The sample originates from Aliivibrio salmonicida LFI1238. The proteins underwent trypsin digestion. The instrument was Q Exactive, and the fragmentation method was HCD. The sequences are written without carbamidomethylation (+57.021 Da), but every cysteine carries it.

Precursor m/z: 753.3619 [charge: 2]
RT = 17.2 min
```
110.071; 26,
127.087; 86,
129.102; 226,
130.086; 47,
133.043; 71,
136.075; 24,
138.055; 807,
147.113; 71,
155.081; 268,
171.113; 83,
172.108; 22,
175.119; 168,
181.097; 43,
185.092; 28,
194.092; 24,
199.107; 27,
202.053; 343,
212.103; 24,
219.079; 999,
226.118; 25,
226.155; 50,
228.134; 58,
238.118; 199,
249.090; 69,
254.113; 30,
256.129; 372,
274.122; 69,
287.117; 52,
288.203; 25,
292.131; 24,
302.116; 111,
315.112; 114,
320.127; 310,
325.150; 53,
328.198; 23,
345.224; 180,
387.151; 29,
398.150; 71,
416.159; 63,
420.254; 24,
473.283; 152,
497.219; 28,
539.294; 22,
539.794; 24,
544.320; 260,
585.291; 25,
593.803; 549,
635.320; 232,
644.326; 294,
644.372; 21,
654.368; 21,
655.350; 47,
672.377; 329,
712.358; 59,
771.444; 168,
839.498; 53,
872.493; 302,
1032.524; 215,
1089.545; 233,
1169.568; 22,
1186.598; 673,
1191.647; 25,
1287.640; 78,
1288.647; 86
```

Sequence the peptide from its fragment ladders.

The precursor at m/z 753.3619 with charge 2+ has a neutral mass of 1504.709 Da.

y ladder, read from the C-terminal end, beginning with water plus a proton (19.018):
y1 175.119: +156.101 = R
y2 288.203: +113.084 = L/I
y3 345.224: +57.021 = G
y4 473.283: +128.059 = Q
y5 544.320: +71.037 = A
y6 672.377: +128.057 = Q
y7 771.444: +99.067 = V
y8 872.493: +101.049 = T
y9 1032.524: +160.031 = C(+57.02)
y10 1089.545: +57.021 = G
y11 1186.598: +97.053 = P
y12 1287.640: +101.042 = T
Difference between MH+ and the last y ion: 218.08 = maybe A + M(+15.99), or M + S; order not shown

b series, N-terminal end first, starting from the mass of a proton (1.007):
b2 219.079: +218.072 = maybe A + M(+15.99), or M + S; order not shown
b3 320.127: +101.048 = T

What the steps support is {218.072}TPGCTVQAQGLR; they leave the rest open. I and L are not distinguished.

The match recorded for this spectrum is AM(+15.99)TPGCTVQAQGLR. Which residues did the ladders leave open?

- AM(+15.99): calculated 218.073, observed 218.072
The peptide's calculated mass is 1504.713 Da.

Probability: 99%
What each peak is: 133.043 = imm. C(cam); 155.081 = b_2-CH4SO; 171.113 = int GL; 175.119 = y_1; 181.097 = int TP-H2O; 199.107 = int TP; 219.079 = b_2; 228.134 = int VQ; 249.090 = int M(+15.99)T; 256.129 = b_3-CH4SO; 288.203 = y_2; 292.131 = a_3; 302.116 = b_3-H2O; 315.112 = int PGC; 320.127 = b_3; 328.198 = y_3-NH3; 345.224 = y_3; 416.159 = int TPGC; 473.283 = y_4; 544.320 = y_5; 585.291 = y_11-NH3++; 593.803 = y_11++; 635.320 = y_12-H2O++; 644.326 = y_12++; 655.350 = y_6-NH3; 672.377 = y_6; 771.444 = y_7; 872.493 = y_8; 1032.524 = y_9; 1089.545 = y_10; 1169.568 = y_11-NH3; 1186.598 = y_11; 1287.640 = y_12; 1288.647 = y_12 isotope